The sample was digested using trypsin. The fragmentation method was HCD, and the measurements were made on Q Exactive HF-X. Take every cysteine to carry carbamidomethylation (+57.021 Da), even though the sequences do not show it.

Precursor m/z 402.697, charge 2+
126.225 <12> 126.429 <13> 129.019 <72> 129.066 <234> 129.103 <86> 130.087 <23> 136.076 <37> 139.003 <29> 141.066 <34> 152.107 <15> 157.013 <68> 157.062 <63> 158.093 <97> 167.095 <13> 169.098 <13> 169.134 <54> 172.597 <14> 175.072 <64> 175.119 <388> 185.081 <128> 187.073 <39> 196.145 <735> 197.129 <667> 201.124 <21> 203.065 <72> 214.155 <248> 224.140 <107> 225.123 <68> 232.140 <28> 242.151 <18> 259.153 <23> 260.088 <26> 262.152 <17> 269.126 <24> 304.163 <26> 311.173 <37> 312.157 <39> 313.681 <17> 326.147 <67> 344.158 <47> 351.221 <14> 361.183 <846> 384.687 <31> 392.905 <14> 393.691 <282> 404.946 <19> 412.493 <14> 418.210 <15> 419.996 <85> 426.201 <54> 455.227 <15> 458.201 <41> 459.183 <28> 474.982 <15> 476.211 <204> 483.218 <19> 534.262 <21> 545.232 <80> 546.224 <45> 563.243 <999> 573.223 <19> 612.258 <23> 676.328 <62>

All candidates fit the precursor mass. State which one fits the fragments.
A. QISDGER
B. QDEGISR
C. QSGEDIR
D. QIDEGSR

Answer A: QISDGER.

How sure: confident, 99%
Fragment assignments: 175.119: y1, 304.163: y2, 361.183: y3, 476.211: y4, 563.243: y5, 676.328: y6, 242.151: b2, 158.093: y1-NH3, 344.158: y3-NH3, 458.201: y4-H2O, 459.183: y4-NH3, 545.232: y5-H2O, 224.140: b2-H2O, 225.123: b2-NH3, 311.173: b3-H2O, 312.157: b3-NH3, 426.201: b4-H2O, 483.218: b5-H2O, 612.258: b6-H2O, 214.155: a2, 393.691: p-H2O²⁺, 175.072: int SD-CO, 187.073: int GE, 201.124: int IS, 203.065: int SD, 260.088: int SDG